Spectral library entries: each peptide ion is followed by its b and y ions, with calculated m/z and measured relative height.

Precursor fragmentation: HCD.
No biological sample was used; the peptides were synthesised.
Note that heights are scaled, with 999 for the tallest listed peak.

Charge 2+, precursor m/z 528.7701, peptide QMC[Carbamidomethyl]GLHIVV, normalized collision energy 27
118.086 (964) = y1+
217.155 (787) = y2+
260.106 (285) = b2+
364.154 (441) = b6++
399.221 (236) = y7++
420.696 (856) = b7++
467.298 (192) = y4+
470.231 (208) = b8++
637.403 (507) = y6+
727.301 (378) = b6+
797.434 (999) = y7+
840.385 (312) = b7+

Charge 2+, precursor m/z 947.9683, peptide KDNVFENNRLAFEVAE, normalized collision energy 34
148.060 (264) = y1+
219.098 (410) = y2+
244.129 (380) = b2+
318.166 (56) = y3+
358.172 (226) = b3+
457.241 (268) = b4+
559.273 (199) = b9++
604.309 (138) = b5+
615.815 (89) = b10++
651.333 (260) = b11++
724.868 (304) = b12++
733.352 (89) = b6+
789.389 (999) = b13++
838.923 (272) = b14++
874.442 (114) = b15++
934.499 (89) = y8+
1048.542 (111) = y9+
1117.538 (72) = b9+
1162.585 (299) = y10+
1230.623 (46) = b10+
1291.628 (331) = y11+
1301.660 (117) = b11+
1438.696 (412) = y12+
1448.728 (43) = b12+
1537.765 (41) = y13+
1577.771 (37) = b13+

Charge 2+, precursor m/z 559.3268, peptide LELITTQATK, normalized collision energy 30
147.113 (93) = y1+
243.134 (999) = b2+
248.160 (38) = y2+
319.198 (42) = y3+
356.218 (318) = b3+
381.721 (16) = y7++
438.263 (15) = y8++
447.256 (41) = y4+
469.302 (20) = b4+
548.304 (143) = y5+
649.352 (734) = y6+
762.436 (469) = y7+
875.520 (659) = y8+
1004.562 (117) = y9+

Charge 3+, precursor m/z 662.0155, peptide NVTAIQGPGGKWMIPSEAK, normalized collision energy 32
147.113 (190) = y1+
214.119 (416) = b2+
218.150 (200) = y2+
315.166 (85) = b3+
347.193 (29) = y3+
434.225 (30) = y4+
531.277 (999) = y5+
644.361 (178) = y6+
650.840 (100) = y12++
670.843 (30) = b13++
679.350 (324) = y13++
743.380 (113) = y14++
775.402 (87) = y7+
799.922 (216) = y15++
835.440 (226) = y16++
885.964 (594) = y17++
961.481 (169) = y8+
1357.693 (125) = y13+

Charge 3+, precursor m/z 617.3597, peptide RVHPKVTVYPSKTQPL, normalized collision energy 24
132.102 (189) = y1+
229.155 (706) = y2+
309.695 (85) = b5++
359.230 (245) = b6++
385.724 (153) = y7++
393.236 (357) = b3+
409.753 (136) = b7++
458.261 (166) = y4+
459.288 (729) = b8++
467.256 (172) = y8++
540.819 (999) = b9++
567.314 (162) = y10++
729.422 (138) = y13++
770.441 (747) = y7+
811.462 (612) = b14++
933.504 (333) = y8+

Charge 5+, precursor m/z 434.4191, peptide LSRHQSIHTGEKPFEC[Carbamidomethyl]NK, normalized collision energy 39
131.081 (87) = y2++
147.113 (513) = y1+
201.123 (83) = b2+
247.645 (85) = b4++
261.156 (390) = y2+
311.675 (165) = b5++
320.510 (55) = b8+++
355.191 (436) = b6++
357.224 (240) = b3+
397.679 (169) = y6++
411.733 (55) = b7++
416.214 (128) = b11+++
421.186 (575) = y3+
461.726 (89) = y7++
480.262 (153) = b8++
494.283 (213) = b4+
550.229 (398) = y4+
559.297 (154) = b10++
605.282 (71) = y10++
623.818 (225) = b11++
697.297 (477) = y5+
709.374 (999) = b6+
822.458 (288) = b7+
1108.509 (54) = y9+

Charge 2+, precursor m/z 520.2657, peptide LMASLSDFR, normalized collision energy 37
175.119 (142) = y1+
245.132 (282) = b2+
316.169 (108) = b3+
322.187 (999) = y2+
437.214 (46) = y3+
524.246 (131) = y4+
637.330 (105) = y5+
724.362 (283) = y6+
795.400 (789) = y7+
926.440 (152) = y8+

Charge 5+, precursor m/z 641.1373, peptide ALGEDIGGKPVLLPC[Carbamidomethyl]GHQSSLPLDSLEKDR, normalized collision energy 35
175.119 (673) = y1+
185.128 (951) = b2+
242.150 (346) = b3+
290.146 (131) = y2+
330.687 (137) = y5++
371.193 (78) = b4+
374.203 (439) = y6++
418.241 (452) = y3+
431.717 (161) = y7++
486.219 (55) = b5+
488.259 (45) = y8++
536.785 (999) = y9++
542.281 (78) = y14+++
547.283 (703) = y4+
561.288 (38) = y15+++
572.303 (40) = b17+++
593.327 (106) = y10++
614.632 (42) = y16+++
636.843 (40) = y11++
646.983 (330) = y17+++
660.367 (245) = y5+
680.359 (163) = y12++
684.677 (75) = y18+++
722.372 (41) = y19+++
744.389 (74) = y13++
747.400 (667) = y6+
755.395 (200) = y20+++
787.746 (143) = y21+++
812.918 (59) = y14++
830.444 (77) = y22+++
841.429 (83) = y15++
841.441 (83) = b9+
862.427 (783) = y7+
921.444 (92) = y16++
965.496 (87) = b19++
969.971 (680) = y17++
975.511 (255) = y8+
1026.513 (96) = y18++
1072.563 (768) = y9+
1083.055 (68) = y19++
1181.115 (112) = y21++
1185.647 (81) = y10+
1271.652 (48) = b25++
1272.679 (70) = y11+
1359.711 (116) = y12+

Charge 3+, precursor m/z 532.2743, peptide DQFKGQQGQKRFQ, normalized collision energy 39
147.076 (425) = y1+
244.093 (903) = b2+
289.674 (43) = y4++
294.145 (84) = y2+
352.672 (58) = b6++
382.214 (107) = y6++
391.161 (61) = b3+
446.243 (80) = y7++
450.246 (313) = y3+
510.273 (41) = y8++
538.783 (999) = y9++
573.289 (30) = b10++
576.278 (74) = b5+
578.341 (469) = y4+
602.831 (926) = y10++
651.339 (42) = b11++
676.365 (689) = y11++
704.336 (67) = b6+
706.399 (186) = y5+
724.873 (68) = b12++
763.421 (771) = y6+
891.480 (297) = y7+
1019.538 (97) = y8+
1076.560 (377) = y9+

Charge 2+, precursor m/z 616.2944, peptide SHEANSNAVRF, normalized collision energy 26
166.086 (15) = y1+
225.098 (863) = b2+
322.187 (83) = y2+
354.141 (421) = b3+
421.256 (30) = y3+
425.178 (137) = b4+
492.293 (38) = y4+
533.755 (161) = b10++
539.221 (65) = b5+
572.778 (287) = y10++
606.336 (51) = y5+
626.253 (29) = b6+
693.368 (135) = y6+
740.296 (26) = b7+
807.411 (262) = y7+
811.333 (36) = b8+
878.448 (550) = y8+
910.401 (57) = b9+
1007.490 (999) = y9+